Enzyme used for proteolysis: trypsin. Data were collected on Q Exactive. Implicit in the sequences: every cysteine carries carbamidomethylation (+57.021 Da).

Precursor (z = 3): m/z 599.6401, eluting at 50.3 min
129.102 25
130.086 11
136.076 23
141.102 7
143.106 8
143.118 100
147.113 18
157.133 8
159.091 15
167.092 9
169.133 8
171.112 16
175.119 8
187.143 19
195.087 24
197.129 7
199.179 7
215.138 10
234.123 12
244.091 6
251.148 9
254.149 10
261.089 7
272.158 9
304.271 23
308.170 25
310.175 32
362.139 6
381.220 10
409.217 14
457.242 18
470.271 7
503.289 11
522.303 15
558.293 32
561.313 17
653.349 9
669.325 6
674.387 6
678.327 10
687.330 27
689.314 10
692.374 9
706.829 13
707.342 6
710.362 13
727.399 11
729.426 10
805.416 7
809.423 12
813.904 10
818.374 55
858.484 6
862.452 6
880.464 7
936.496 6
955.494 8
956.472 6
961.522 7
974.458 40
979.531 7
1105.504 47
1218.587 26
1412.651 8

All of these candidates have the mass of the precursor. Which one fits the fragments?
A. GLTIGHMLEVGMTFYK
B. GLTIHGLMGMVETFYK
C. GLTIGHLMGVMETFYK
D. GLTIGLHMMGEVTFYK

C fits best.

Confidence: 99%
Peak assignments: y1 +K 147.113, y2 +Y 310.175, y3 +F 457.242, y4 +T 558.293, y5 +E 687.330, y6 +M 818.374, y8 +GV 974.458, y9 +M 1105.504, y10 +L 1218.587, y11^2 +H 678.327, y12 +G 1412.651, y12^2 706.829, y14^2 +TI 813.904, b2 +GL 171.112, b3 +T 272.158, b9 880.464, b10 +V 979.531, y1-H2O 129.102, y1-NH3 130.086, y5-H2O 669.325, b3-H2O 254.149, b6-H2O 561.313, b7-H2O 674.387, b9-H2O 862.452, b10-H2O 961.522, a2 143.118, GH-CO internal 167.092, LT-CO internal 187.143, GH internal 195.087, LT-H2O internal 197.129, LT internal 215.138, HL internal 251.148, ME internal 261.089, IGH internal 308.170, MET internal 362.139, TIGH internal 409.217, imm(Y) 136.076